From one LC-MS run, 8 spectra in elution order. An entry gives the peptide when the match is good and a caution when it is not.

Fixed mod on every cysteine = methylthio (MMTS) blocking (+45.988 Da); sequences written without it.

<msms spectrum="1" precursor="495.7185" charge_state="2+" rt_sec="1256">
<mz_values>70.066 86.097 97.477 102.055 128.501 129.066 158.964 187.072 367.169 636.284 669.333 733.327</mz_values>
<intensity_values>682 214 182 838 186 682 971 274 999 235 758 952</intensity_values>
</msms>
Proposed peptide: AGEPENM[Oxidation]AR
Estimated probability: 90%
Elemental formula: C38H63N13O16S | Error: -1.2 ppm | Measured neutral mass: 989.422 Da
Ions assigned: {"70.066": "imm P", "102.055": "imm E", "129.066": "b2", "187.072": "int(GE)", "367.169": "y6++", "636.284": "y5", "669.333": "y6-CH4SO", "733.327": "y6"}

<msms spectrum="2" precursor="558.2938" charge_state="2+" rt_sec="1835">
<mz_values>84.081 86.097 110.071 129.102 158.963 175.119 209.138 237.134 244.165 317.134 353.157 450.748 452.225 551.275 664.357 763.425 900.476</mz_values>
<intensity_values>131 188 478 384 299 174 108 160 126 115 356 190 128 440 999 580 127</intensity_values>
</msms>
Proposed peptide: NTHVISTTSR
Estimated probability: 99%
Elemental formula: C45H78N16O17 | Error: -0.0 ppm | Measured neutral mass: 1114.573 Da
Ions assigned: {"86.097": "imm L/I", "110.071": "imm H", "175.119": "y1", "209.138": "int(HV-CO)", "237.134": "int(HV)", "353.157": "b3", "450.748": "y8++", "452.225": "b4", "551.275": "y5", "664.357": "y6", "763.425": "y7", "900.476": "y8"}

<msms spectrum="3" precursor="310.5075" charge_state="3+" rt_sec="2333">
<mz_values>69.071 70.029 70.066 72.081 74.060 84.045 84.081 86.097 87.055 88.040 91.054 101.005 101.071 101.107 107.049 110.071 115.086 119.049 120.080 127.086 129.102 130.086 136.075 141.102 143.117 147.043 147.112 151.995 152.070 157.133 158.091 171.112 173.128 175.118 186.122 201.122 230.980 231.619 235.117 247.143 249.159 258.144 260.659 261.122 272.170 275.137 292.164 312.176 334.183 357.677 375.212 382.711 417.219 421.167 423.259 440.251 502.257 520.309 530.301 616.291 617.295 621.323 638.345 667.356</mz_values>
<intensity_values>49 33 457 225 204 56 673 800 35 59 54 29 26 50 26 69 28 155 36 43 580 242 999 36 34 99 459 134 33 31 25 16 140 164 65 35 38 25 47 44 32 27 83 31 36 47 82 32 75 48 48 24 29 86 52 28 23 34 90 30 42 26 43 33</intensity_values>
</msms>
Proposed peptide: YKTNLYK
Estimated probability: 80%
Could also be: something else 20%
Measured neutral mass: 928.501 Da
Ions assigned: {"74.060": "y1++", "84.081": "imm K-NH3", "86.097": "imm L/I", "87.055": "imm N", "101.107": "imm K", "129.102": "y1-H2O", "130.086": "y1-NH3", "136.075": "imm Y", "147.112": "y1", "275.137": "b2-NH3", "292.164": "b2", "375.212": "y6-NH3++", "423.259": "y3", "621.323": "y5-NH3", "638.345": "y5"}

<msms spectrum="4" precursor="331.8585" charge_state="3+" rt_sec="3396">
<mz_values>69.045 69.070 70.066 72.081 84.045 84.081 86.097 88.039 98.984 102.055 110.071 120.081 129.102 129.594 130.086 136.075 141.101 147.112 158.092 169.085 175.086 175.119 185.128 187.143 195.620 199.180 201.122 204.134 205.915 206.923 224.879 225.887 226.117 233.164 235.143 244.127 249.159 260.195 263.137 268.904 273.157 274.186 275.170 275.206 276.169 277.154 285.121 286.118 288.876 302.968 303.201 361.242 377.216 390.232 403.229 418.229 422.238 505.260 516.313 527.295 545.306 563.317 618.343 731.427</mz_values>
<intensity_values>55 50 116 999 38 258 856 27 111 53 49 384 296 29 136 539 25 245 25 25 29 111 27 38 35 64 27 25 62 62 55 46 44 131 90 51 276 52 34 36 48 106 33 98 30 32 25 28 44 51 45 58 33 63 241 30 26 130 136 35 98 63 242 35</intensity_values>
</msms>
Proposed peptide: VYILDDKK
Estimated probability: 99%
Elemental formula: C46H76N10O14 | Error: -0.6 ppm | Measured neutral mass: 992.554 Da
Ions assigned: {"72.081": "imm V", "84.081": "imm K-NH3", "86.097": "imm L/I", "88.039": "imm D", "129.102": "y1-H2O", "129.594": "y2-NH3++", "130.086": "y1-NH3", "136.075": "imm Y", "147.112": "y1", "195.620": "y3++", "235.143": "a2", "244.127": "y4-H2O++", "249.159": "int(YI-CO)", "263.137": "b2", "275.206": "y2", "277.154": "int(YI)", "390.232": "y3", "505.260": "y4", "618.343": "y5", "731.427": "y6"}

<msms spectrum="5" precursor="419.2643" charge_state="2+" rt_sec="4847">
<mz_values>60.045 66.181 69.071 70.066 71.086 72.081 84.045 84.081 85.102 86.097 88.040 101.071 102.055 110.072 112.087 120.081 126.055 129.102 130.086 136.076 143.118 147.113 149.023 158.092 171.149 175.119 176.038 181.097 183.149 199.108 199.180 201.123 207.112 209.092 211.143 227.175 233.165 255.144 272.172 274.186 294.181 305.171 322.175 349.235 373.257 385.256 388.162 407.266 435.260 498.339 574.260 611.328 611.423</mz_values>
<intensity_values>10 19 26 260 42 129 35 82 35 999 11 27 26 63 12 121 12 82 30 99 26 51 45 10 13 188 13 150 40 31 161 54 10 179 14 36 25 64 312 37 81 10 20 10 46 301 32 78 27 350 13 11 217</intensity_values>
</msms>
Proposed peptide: EPIIIPR
Estimated probability: 99%
Elemental formula: C39H68N10O10 | Error: +2.5 ppm | Measured neutral mass: 836.514 Da
Ions assigned: {"70.066": "imm P", "84.045": "imm E-H2O", "86.097": "imm L/I", "102.055": "a1", "112.087": "imm R-NH3", "158.092": "y1-NH3", "175.119": "y1", "183.149": "int(PI-CO)", "199.108": "a2", "199.180": "int(II-CO)", "209.092": "b2-H2O", "211.143": "int(PI)", "227.175": "int(II)", "255.144": "y2-NH3", "272.172": "y2", "322.175": "b3-H2O", "385.256": "y3", "435.260": "b4-H2O", "498.339": "y4", "611.423": "y5"}

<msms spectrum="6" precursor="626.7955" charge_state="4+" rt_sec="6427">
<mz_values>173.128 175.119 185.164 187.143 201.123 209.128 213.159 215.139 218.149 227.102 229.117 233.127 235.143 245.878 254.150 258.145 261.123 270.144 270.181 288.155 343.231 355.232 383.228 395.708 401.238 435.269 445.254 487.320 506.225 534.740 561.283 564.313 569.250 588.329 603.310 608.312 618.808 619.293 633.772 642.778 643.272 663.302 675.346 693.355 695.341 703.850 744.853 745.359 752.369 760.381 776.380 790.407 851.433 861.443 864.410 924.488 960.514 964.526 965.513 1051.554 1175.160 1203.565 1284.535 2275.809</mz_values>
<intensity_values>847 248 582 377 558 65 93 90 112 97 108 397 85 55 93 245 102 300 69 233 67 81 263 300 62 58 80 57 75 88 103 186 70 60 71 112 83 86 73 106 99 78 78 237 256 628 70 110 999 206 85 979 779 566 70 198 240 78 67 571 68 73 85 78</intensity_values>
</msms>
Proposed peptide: HVHFQSGAM[Oxidation]GSEPYVAPEEFIR
Estimated probability: 99%
Elemental formula: C112H162N30O34S | Error: -2.5 ppm | Measured neutral mass: 2503.153 Da
Ions assigned: {"175.119": "y1", "395.708": "y6++", "435.269": "y3", "506.225": "b9++", "534.740": "b10++", "564.313": "y4", "569.250": "b11-H2O++", "633.772": "b12-H2O++", "642.778": "b12++", "675.346": "y11++", "693.355": "y5", "790.407": "y6", "861.443": "y7", "864.410": "b8", "960.514": "y8", "1284.535": "b12"}

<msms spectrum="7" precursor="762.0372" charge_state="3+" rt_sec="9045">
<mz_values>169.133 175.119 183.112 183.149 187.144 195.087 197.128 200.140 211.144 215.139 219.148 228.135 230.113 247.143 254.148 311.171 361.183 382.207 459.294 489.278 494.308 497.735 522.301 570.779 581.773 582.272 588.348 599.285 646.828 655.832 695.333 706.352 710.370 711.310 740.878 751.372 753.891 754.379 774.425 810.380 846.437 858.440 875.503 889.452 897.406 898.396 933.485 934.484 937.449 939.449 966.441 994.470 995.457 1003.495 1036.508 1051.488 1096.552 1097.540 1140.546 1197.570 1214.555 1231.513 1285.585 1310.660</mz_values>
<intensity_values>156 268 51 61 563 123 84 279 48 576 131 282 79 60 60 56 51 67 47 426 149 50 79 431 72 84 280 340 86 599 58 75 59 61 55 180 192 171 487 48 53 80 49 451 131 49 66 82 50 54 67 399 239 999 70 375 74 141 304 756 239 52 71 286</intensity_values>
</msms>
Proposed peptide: NLTAVGVDASAAYGPSVEEMFR
Estimated probability: 90%
Elemental formula: C99H154N26O34S | Error: +2.5 ppm | Measured neutral mass: 2283.090 Da
Ions assigned: {"175.119": "y1", "200.140": "a2", "228.135": "b2", "311.171": "b3-H2O", "382.207": "b4-H2O", "497.735": "y8++", "582.272": "y4", "711.310": "y5", "810.380": "y6", "897.406": "y7", "994.470": "y8", "1051.488": "y9", "1214.555": "y10", "1285.585": "y11"}

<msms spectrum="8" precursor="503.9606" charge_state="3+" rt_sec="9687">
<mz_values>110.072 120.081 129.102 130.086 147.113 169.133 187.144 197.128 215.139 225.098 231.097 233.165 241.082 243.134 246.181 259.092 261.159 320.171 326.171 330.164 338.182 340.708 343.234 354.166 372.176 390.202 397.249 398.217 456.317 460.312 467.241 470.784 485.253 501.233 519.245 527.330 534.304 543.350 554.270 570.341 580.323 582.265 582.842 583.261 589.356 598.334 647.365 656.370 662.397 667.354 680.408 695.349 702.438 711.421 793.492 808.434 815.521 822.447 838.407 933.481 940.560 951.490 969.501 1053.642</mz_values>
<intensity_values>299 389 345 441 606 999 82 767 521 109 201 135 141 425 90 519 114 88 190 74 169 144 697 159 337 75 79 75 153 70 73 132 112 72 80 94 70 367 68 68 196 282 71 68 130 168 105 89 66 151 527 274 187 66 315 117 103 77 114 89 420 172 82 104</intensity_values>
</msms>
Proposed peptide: DRYFILLESLIK
Estimated probability: 99%
Elemental formula: C72H116N16O19 | Error: -0.2 ppm | Measured neutral mass: 1508.860 Da
Ions assigned: {"120.081": "imm F", "129.102": "y1-H2O", "130.086": "y1-NH3", "147.113": "y1", "187.144": "y3++", "460.312": "y4", "554.270": "a4", "582.265": "b4", "589.356": "y5", "667.354": "a5", "695.349": "b5", "702.438": "y6", "808.434": "b6", "815.521": "y7"}

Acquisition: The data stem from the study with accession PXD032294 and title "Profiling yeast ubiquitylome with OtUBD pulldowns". Biological source: Saccharomyces cerevisiae. Conditions of this sample: material: whole cell lysate, affinity pulldown eluate; medium: YPD; time: mid-exponential phase. Digestion was done with trypsin. Measured on Q Exactive.